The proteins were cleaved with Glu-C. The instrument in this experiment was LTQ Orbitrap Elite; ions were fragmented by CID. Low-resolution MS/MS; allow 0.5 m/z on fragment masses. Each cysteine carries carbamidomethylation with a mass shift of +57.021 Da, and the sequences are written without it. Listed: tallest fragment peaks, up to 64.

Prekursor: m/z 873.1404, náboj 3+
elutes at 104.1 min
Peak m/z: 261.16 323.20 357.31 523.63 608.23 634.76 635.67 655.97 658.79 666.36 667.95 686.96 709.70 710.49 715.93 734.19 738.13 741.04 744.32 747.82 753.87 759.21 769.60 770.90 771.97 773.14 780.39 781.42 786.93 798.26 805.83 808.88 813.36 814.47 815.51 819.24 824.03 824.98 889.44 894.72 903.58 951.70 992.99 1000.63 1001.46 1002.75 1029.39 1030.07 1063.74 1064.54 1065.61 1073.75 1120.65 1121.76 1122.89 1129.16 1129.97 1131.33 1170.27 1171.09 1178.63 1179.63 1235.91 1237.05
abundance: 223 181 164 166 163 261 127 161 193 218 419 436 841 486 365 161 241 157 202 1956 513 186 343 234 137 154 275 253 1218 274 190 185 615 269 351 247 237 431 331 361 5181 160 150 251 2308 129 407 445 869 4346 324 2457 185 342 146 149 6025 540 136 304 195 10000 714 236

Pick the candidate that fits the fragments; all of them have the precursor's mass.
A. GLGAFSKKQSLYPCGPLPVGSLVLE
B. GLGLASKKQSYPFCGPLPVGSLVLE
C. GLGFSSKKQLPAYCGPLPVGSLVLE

C, sequence GLGFSSKKQLPAYCGPLPVGSLVLE. Matched b and y fragment ions: 11 for A, 11 for B and 15 for C.

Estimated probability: 99%
Peak labels: 261.16 y2, 747.82 b22-H2O+++ or b22-NH3+++, 769.60 b14++, 813.36 y8, 814.47 y8 M+1, 1001.46 b19++, 1063.74 y11-NH3 or b21-H2O++, 1129.97 b22++, 1179.63 b23++, 1235.91 b24++